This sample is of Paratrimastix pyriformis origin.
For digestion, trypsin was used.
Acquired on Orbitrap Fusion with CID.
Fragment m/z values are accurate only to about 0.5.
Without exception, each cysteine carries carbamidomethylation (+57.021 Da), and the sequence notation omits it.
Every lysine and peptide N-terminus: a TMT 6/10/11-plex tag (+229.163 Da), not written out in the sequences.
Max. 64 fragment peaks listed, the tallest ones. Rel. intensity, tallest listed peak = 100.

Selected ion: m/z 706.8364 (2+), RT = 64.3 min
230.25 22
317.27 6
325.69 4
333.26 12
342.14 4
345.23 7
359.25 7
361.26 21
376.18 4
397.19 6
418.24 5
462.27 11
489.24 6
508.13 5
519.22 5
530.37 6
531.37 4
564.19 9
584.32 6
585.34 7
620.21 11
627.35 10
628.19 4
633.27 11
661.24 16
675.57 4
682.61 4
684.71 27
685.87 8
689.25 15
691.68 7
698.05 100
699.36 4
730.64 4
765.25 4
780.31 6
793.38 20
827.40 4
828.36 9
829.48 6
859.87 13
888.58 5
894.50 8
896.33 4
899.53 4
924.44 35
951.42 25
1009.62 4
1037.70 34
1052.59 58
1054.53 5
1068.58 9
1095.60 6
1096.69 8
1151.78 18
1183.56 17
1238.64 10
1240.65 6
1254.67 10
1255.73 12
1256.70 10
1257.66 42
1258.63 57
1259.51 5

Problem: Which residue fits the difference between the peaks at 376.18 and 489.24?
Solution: Gap 113.06: leucine or isoleucine (L/I), residue mass 113.08.

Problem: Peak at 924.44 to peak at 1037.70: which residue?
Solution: A gap of 113.26 fits leucine or isoleucine (L/I), residue mass 113.08.

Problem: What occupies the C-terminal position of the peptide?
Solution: Arginine, symbol R.

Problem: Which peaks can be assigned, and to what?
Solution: y3 +NSR 376.18, y4 +L 489.24, y6 +CM 780.31, y7 +N 894.50, y8 +G 951.42, y9 +T 1052.59, b1 +M 361.26, b2 +T 462.27, b3 +G 519.22, b4 +N 633.27, b5 +C 793.38, b6 +M 924.44, b7 +L 1037.70, b9 +NS 1238.64, y3-NH3 359.25, a1 333.26, a7 1009.62, precursor-H2O(2+) 698.05

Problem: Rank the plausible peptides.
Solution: MTGNCMLNSR (confident, 99%)